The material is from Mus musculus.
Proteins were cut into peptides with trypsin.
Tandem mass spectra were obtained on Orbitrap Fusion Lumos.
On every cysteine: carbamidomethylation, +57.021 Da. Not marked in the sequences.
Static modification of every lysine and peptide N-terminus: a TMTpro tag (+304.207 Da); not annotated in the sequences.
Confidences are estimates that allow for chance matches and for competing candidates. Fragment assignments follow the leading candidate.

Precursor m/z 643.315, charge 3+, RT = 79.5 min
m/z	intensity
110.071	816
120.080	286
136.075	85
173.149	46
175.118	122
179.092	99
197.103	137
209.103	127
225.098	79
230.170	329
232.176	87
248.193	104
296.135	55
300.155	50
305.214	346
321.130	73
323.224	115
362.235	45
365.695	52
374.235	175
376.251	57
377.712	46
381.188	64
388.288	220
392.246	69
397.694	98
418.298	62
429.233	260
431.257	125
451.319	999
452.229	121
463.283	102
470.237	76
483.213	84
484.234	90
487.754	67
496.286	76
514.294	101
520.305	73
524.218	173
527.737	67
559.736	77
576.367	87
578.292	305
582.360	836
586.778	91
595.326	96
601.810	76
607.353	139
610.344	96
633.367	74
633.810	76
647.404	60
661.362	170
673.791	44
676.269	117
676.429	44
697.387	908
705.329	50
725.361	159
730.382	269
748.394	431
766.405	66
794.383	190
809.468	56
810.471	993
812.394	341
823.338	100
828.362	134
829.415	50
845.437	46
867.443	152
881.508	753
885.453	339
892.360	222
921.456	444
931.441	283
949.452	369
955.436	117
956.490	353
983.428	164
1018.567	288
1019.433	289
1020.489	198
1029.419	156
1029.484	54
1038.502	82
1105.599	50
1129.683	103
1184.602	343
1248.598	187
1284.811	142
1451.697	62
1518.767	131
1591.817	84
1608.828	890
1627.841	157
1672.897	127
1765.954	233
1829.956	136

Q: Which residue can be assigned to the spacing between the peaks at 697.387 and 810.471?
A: For a gap of 113.084, the match is leucine or isoleucine (L/I), with residue mass 113.084.

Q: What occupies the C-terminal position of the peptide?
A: K, that is, lysine.

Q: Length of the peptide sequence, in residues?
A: 11 residues in total.

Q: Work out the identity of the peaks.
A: imm(H) 110.071; imm(F) 120.080; int. SH-CO 197.103; int. HA 209.103; int. SH 225.098; int. SHA 296.135; int. ALD 300.155; cleaved tag 305.214; b_2-H3PO4 431.257; y_1 451.319; b_6^2 524.218; b_7^2 559.736; b_3-H3PO4 578.292; y_2 582.360; b_9^2 673.791; b_3 676.269; y_3 697.387; b_4-H3PO4 725.361; y_4 810.471; b_5-H3PO4 812.394; b_4 823.338; y_5 881.508; b_5-H2O 892.360; b_6-H3PO4 949.452; b_6-CH4SO 983.428; y_6 1018.567; b_7-H3PO4 1020.489; b_6-H2O 1029.419; y_7 1105.599; b_9-H3PO4 1248.598

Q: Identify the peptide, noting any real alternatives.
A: {"S[Phospho]GM[Oxidation]FSHALDMK": 0.99}

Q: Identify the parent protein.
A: Acetyl-coenzyme A transporter 1 (Slc33a1, Q99J27), residues 16 to 26.